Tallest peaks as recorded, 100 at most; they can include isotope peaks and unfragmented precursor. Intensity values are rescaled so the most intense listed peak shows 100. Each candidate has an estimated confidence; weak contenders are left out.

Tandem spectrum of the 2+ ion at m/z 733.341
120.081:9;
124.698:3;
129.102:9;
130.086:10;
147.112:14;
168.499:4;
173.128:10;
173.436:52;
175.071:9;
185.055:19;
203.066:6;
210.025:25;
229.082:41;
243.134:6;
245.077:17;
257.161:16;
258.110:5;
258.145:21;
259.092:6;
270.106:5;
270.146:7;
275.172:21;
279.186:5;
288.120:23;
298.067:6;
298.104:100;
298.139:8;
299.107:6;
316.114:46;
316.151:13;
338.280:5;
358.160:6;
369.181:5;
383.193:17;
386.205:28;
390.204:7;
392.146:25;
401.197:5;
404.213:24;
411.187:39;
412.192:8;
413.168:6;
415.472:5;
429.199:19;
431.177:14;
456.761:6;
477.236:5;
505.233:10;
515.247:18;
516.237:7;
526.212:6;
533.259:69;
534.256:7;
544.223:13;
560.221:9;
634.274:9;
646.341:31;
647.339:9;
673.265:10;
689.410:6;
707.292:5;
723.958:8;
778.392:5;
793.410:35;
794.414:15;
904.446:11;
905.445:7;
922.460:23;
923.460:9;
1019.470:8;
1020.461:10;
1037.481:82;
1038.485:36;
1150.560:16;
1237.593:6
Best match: [+42.0106]-ADSLDEFIEEQK
Match confidence: 0.99
Next best: none found
Mods: acetylation on the N-terminus
Molecular formula: C63H96N14O26
Monoisotopic mass: 1464.6620 Da
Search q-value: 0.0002
Protein: Centrosome and spindle pole associated protein 1 (Cspp1, B2RX88)
Species: Mus musculus
Observed mass: 1464.667 Da
Residues whose order the peaks leave open: A1-D2
Fragment annotation:
  120.081 imm. F
  129.102 y1-H2O
  130.086 y1-NH3
  147.112 y1
  175.071 internal-DS-CO
  185.055 internal-DS-H2O
  203.066 internal-DS
  229.082 b2
  243.134 internal-IE
  245.077 internal-DE
  257.161 y2-H2O
  258.110 internal-EQ
  258.145 y2-NH3
  259.092 internal-EE
  275.172 y2
  288.120 a3
  298.104 b3-H2O
  298.139 internal-DSL-H2O
  299.107 b3-H2O M+1
  316.114 b3
  316.151 internal-DSL
  358.160 internal-LDE
  386.205 y3-H2O
  390.204 internal-EFI
  392.146 internal-DEF
  404.213 y3
  411.187 b4-H2O
  412.192 b4-H2O M+1
  429.199 b4
  431.177 internal-DSLD
  515.247 y4-H2O
  516.237 y4-NH3
  526.212 b5-H2O
  533.259 y4
  544.223 b5
  646.341 y5
  647.339 y5 M+1
  673.265 b6
  793.410 y6
  794.414 y6 M+1
  904.446 y7-H2O
  905.445 y7-H2O M+1
  922.460 y7
  923.460 y7 M+1
  1019.470 y8-H2O
  1020.461 y8-NH3
  1037.481 y8
  1038.485 y8 M+1
  1150.560 y9
  1237.593 y10

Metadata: Organism of origin: Mus musculus. Immunoprecipitation of SLX/SLXL1 from mouse testis lysate followed by mass spectrometry. Testes from wild type, Slx knockout, Slxl1 knockout and double knockout males were compared to identify interacting proteins. Conditions of this sample: material: testis lysate; treatment: SLX/SLXL1 antibody immunoprecipitation. Protein cleavage by trypsin. How were the ions fragmented? By HCD.